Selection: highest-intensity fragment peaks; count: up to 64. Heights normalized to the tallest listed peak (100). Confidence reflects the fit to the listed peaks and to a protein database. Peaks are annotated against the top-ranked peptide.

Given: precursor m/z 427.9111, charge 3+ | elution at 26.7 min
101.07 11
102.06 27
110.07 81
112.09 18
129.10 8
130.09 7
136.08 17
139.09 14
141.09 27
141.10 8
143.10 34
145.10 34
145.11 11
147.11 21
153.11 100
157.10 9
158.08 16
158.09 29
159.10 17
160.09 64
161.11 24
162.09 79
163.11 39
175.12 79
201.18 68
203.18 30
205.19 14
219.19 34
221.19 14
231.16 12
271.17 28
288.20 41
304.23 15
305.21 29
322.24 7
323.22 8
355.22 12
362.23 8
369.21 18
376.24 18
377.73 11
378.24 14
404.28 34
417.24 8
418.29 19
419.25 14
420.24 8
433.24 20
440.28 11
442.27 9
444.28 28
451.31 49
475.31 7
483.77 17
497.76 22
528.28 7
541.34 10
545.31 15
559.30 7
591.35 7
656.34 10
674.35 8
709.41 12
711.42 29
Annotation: y1 +R at 175.12, y2 +L at 288.20, y3 +E at 417.24, y4 +Q at 545.31, y5 +E at 674.35, b1++ +[iTRAQ8plex]-R at 231.16, b3++ +FE at 369.21, b4++ +Q at 433.24, b5++ +E at 497.76, y1-NH3 at 158.09, y2-NH3 at 271.17, y4-NH3 at 528.28, y5-H2O at 656.34, b2-NH3 at 591.35, a3 at 709.41, Q immonium at 101.07, E immonium at 102.06, R-NH3 immonium at 112.09, tag ion at 305.21
Shortlist:
#1 [iTRAQ8plex]-RFEQELR [high]
Chemical formula: C49[13C]7H92N17[15N]O16
Theoretical neutral mass: 1280.7144 Da
Backbone bonds with an ion: 6 of 6
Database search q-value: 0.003
Protein match: Laminin subunit alpha-5 (LAMA5, O15230)
Location: 2965-2971
Residues whose order the peaks leave open: none

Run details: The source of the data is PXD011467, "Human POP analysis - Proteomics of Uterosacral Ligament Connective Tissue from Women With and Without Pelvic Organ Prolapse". The sample under study is from Homo sapiens. Sample conditions: material: uterosacral ligament connective tissue. The proteins were cleaved with trypsin. Acquisition was done on Q Exactive.